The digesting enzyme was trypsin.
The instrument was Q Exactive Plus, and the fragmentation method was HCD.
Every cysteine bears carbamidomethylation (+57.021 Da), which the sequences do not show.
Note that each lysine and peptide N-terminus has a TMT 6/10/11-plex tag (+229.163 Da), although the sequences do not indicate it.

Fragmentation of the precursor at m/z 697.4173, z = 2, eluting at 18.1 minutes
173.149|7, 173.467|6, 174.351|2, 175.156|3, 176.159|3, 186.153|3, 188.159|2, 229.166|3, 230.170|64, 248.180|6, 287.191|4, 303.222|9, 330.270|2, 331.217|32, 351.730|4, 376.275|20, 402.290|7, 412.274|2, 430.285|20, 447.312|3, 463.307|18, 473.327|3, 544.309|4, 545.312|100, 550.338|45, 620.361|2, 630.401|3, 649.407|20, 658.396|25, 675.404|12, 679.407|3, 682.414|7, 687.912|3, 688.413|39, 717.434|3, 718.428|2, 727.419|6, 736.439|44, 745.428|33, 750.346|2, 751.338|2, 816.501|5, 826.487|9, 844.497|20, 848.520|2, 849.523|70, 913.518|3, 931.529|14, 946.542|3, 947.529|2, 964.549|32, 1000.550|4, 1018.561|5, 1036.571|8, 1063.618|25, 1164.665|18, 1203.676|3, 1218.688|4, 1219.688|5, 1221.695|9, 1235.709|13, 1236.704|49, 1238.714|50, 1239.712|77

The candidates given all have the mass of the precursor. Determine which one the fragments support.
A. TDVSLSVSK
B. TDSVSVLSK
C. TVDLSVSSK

C, i.e. TVDLSVSSK. Matching the b and y ions to the spectrum gives 10 for A, 6 for B and 16 for C.

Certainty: 99%
Ions assigned: 376.275 y1, 463.307 y2, 550.338 y3, 649.407 y4, 736.439 y5, 849.523 y6, 964.549 y7, 1063.618 y8, 331.217 b1, 430.285 b2, 545.312 b3, 658.396 b4, 745.428 b5, 844.497 b6, 931.529 b7, 1018.561 b8, 718.428 y5-H2O, 946.542 y7-H2O, 947.529 y7-NH3, 412.274 b2-H2O, 727.419 b5-H2O, 826.487 b6-H2O, 913.518 b7-H2O, 1000.550 b8-H2O, 303.222 a1, 402.290 a2, 630.401 a4, 717.434 a5, 816.501 a6, 688.413 parent-H2O++, 230.170 whole tag